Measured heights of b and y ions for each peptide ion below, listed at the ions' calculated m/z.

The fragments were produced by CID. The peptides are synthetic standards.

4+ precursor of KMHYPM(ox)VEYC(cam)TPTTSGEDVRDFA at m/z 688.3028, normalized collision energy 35
352.15(1) y3
397.20(1) b3
426.20(1) y7(2+)
452.21(4) b7(2+)
454.71(4) y8(2+)
486.21(2) b11(3+)
498.23(5) y9(2+)
508.25(11) y4
516.74(5) b8(2+)
518.56(1) b12(3+)
548.75(4) y10(2+)
552.24(1) b13(3+)
585.92(2) b14(3+)
598.27(4) b9(2+)
599.27(9) y11(2+)
607.32(8) y5
614.93(3) b15(3+)
633.94(2) b16(3+)
647.80(4) y12(2+)
657.32(7) b5
676.95(9) b17(3+)
678.28(2) b10(2+)
715.30(15) b18(3+)
722.35(13) y6
728.81(15) b11(2+)
748.32(5) b19(3+)
800.35(19) b20(3+)
827.86(11) b13(2+)
838.70(100) b21(3+)
851.39(7) y7
859.87(2) y15(2+)
878.38(22) b14(2+)
887.72(52) b22(3+)
903.42(1) b7
908.41(11) y8
921.90(10) b15(2+)
950.41(7) b16(2+)
995.44(4) y9
1014.93(2) b17(2+)
1072.44(6) b18(2+)
1096.49(2) y10

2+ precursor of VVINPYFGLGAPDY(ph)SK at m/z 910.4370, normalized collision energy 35
312.23(3) b3
426.27(12) b4
477.17(5) y3
523.32(1) b5
592.20(2) y4
649.28(3) y11(2+)
686.39(5) b6
689.25(100) y5
697.81(40) y12(2+)
754.83(54) y13(2+)
760.29(23) y6
811.37(29) y14(2+)
817.31(70) y7
833.46(17) b7
860.90(4) y15(2+)
890.48(10) b8
930.40(12) y8
987.42(61) y9
1003.56(23) b9
1060.58(11) b10
1131.62(53) b11
1134.49(31) y10
1228.67(1) b12
1297.55(9) y11
1343.70(2) b13
1394.60(97) y12
1508.65(24) y13
1586.73(5) b14
1621.73(4) y14
1673.76(2) b15

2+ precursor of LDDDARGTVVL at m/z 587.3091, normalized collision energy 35
229.12(4) b2
231.17(13) y2
330.24(3) y3
343.66(4) b6(2+)
344.15(3) b3
372.17(2) b7(2+)
422.69(1) b8(2+)
459.17(4) b4
472.23(17) b9(2+)
473.25(4) y9(2+)
488.31(2) y5
521.76(100) b10(2+)
530.21(11) b5
644.41(2) y6
686.31(4) b6
715.45(6) y7
830.47(3) y8
844.38(5) b8
943.45(42) b9
945.50(6) y9
1042.52(11) b10
1060.53(2) y10

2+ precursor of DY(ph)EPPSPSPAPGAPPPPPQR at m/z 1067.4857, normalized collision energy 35
497.28(3) y4
594.34(4) y5
683.37(2) y14(2+)
691.39(10) y6
726.88(2) y15(2+)
769.24(4) b6
775.41(1) y16(2+)
788.44(100) y7
823.94(75) y17(2+)
859.48(5) y8
888.46(3) y18(2+)
916.50(2) y9
953.33(4) b8
1009.97(1) y19(2+)
1013.55(35) y10
1050.38(3) b9
1121.42(24) b10
1181.64(13) y12
1218.47(2) b11
1268.67(2) y13
1275.49(2) b12
1346.53(80) b13
1365.73(20) y14
1443.58(7) b14
1540.64(2) b15
1549.81(2) y16
1637.69(2) b16
1959.85(2) b19

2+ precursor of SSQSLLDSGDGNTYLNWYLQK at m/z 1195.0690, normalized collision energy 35
388.26(21) y3
390.16(3) b4
503.25(8) b5
551.32(58) y4
616.33(21) b6
731.36(20) b7
737.40(55) y5
818.39(16) b8
851.44(100) y6
875.41(5) b9
887.41(2) y15(2+)
943.95(4) y16(2+)
964.53(84) y7
990.44(29) b10
1000.49(14) y17(2+)
1044.01(18) y18(2+)
1047.46(6) b11
1108.04(21) y19(2+)
1127.59(61) y8
1151.55(10) y20(2+)
1161.50(20) b12
1228.64(43) y9
1262.55(27) b13
1342.68(14) y10
1399.70(66) y11
1425.61(22) b14
1514.73(26) y12
1538.70(28) b15
1571.75(52) y13
1652.74(23) b16
1658.78(69) y14
1773.81(72) y15
1838.82(28) b17
1886.89(29) y16
1999.98(3) y17

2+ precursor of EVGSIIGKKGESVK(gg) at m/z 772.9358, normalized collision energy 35
229.12(1) b2
261.16(39) y1
286.14(4) b3
360.22(12) y2
373.17(1) b4
447.26(16) y3
456.78(3) b9(2+)
485.29(3) b10(2+)
486.26(7) b5
530.31(5) y9(2+)
549.81(6) b11(2+)
576.30(11) y4
586.85(23) y10(2+)
593.33(2) b12(2+)
599.34(9) b6
630.37(14) y11(2+)
633.32(21) y5
642.86(17) b13(2+)
656.36(7) b7
658.88(68) y12(2+)
708.41(41) y13(2+)
761.42(34) y6
784.46(6) b8
889.51(13) y7
912.55(17) b9
946.53(100) y8
969.57(2) b10
1059.62(68) y9
1098.62(19) b11
1172.70(14) y10
1185.65(6) b12
1259.73(2) y11
1284.72(61) b13
1316.75(8) y12
1415.82(1) y13

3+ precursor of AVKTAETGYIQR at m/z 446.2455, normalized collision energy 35
171.11(15) b2
175.12(10) y1
200.63(6) b4(2+)
208.63(15) y3(2+)
290.17(27) y4(2+)
299.21(4) b3
300.67(10) b6(2+)
303.18(52) y2
318.68(21) y5(2+)
351.20(17) b7(2+)
369.20(40) y6(2+)
379.71(27) b8(2+)
400.26(4) b4
416.26(100) y3
433.72(44) y7(2+)
461.24(44) b9(2+)
471.29(4) b5
517.78(31) b10(2+)
519.76(4) y9(2+)
579.32(42) y4
581.81(12) b11(2+)
583.81(48) y10(2+)
600.34(21) b6
633.35(2) y11(2+)
636.35(25) y5
701.38(13) b7
737.39(6) y6
758.40(19) b8
921.47(10) b9

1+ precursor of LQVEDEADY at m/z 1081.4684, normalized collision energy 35
341.22(1) b3
470.26(6) b4
585.29(11) b5
612.21(3) y5
714.33(18) b6
741.26(8) y6
785.37(36) b7
840.33(16) y7
900.39(100) b8

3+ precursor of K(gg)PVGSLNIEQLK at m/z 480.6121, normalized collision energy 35
147.11(6) y1
260.20(7) y2
292.16(1) b5(2+)
315.69(19) y5(2+)
340.20(6) b2
348.71(25) b6(2+)
372.72(45) y6(2+)
388.26(28) y3
405.73(34) b7(2+)
429.26(8) y7(2+)
439.27(10) b3
462.27(68) b8(2+)
472.77(6) y8(2+)
496.29(3) b4
501.28(4) y9(2+)
517.30(100) y4
526.79(5) b9(2+)
550.82(2) y10(2+)
583.32(21) b5
590.82(8) b10(2+)
599.35(5) y11(2+)
630.38(49) y5
647.36(16) b11(2+)
696.40(26) b6
744.43(34) y6
810.45(13) b7

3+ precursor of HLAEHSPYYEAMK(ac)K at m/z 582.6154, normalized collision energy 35
224.63(1) y3(2+)
251.15(15) b2
294.65(11) b5(2+)
317.22(6) y2
322.19(1) b3
338.16(26) b6(2+)
386.69(3) b7(2+)
406.20(14) y6(2+)
448.26(6) y3
451.23(10) b4
468.22(20) b8(2+)
487.74(5) y7(2+)
519.30(16) y4
536.26(100) y8(2+)
549.75(12) b9(2+)
588.29(5) b5
614.28(10) b10(2+)
648.34(19) y5
649.79(9) b11(2+)
675.32(40) b6
712.83(3) y11(2+)
715.31(5) b12(2+)
748.35(32) y12(2+)
772.37(2) b7
800.37(12) b13(2+)
804.89(18) y13(2+)
811.40(30) y6
935.44(5) b8
974.47(8) y7
1071.52(26) y8
1158.55(4) y9

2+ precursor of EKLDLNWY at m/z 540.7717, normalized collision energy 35
182.08(100) y1
258.14(2) b2
368.16(100) y2
371.23(11) b3
450.23(22) b7(2+)
476.25(2) y7(2+)
482.20(82) y3
486.26(16) b4
595.29(22) y4
599.34(27) b5
710.31(15) y5
713.38(36) b6
823.40(29) y6
899.46(85) b7

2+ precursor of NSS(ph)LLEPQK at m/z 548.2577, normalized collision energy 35
202.08(7) b2
275.17(2) y2
369.08(5) b3
372.22(100) y3
447.72(1) y7(2+)
482.16(15) b4
491.24(13) y8(2+)
501.27(71) y4
595.25(24) b5
614.35(29) y5
724.29(34) b6
727.43(12) y6
894.43(16) y7
949.40(9) b8

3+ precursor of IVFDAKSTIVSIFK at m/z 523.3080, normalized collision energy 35
213.16(7) b2
475.26(1) b4
488.28(1) b9(2+)
494.30(1) y4
511.82(3) y9(2+)
547.33(3) y10(2+)
593.37(3) y5
604.85(3) y11(2+)
678.38(100) y12(2+)
727.92(7) y13(2+)